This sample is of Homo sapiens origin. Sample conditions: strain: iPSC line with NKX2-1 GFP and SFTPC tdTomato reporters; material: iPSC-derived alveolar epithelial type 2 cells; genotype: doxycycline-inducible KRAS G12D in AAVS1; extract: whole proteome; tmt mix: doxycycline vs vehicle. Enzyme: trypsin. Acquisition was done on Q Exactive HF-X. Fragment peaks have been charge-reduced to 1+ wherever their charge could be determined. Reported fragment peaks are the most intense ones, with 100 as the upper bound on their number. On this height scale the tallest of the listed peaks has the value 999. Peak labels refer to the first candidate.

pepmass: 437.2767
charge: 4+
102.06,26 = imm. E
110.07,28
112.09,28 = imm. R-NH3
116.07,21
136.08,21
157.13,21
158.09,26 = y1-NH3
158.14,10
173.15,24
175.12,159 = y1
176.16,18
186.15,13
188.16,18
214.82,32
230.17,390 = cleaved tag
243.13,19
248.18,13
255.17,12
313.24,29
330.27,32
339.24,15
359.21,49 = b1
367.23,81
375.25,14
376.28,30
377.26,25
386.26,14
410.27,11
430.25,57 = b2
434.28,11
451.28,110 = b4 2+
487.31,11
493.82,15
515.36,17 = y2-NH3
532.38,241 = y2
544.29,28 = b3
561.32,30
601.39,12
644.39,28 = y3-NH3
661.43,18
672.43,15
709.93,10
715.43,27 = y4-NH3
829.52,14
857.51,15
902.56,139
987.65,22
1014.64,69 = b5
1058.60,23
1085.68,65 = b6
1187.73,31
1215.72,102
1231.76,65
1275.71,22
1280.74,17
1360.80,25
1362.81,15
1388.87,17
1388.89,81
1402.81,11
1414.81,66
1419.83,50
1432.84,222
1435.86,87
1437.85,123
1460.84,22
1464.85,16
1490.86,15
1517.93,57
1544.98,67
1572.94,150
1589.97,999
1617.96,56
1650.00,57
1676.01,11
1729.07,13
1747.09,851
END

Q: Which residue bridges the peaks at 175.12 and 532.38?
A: The difference is 357.26, which corresponds to lysine (K) with a TMT 6/10/11-plex tag, residue mass 357.26.

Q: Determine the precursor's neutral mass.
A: M = (m/z − 1.00728) × 4 = 1745.078 Da.

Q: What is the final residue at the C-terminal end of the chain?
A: Arginine [R].

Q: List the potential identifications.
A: (+229.16)-EANK(+229.16)LAEK(+229.16)R
Probability: 99%
Close rivals: n/a

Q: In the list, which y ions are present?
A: y1 and y2.

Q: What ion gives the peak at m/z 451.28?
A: The ion b4 2+ accounts for m/z 451.28: the first 4 residues (EANK), charge 2+.

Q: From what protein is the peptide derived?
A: Pescadillo homolog (PES1, O00541), residues 561 to 569.

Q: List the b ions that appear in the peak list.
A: b1, b2, b3, b4, b5 and b6.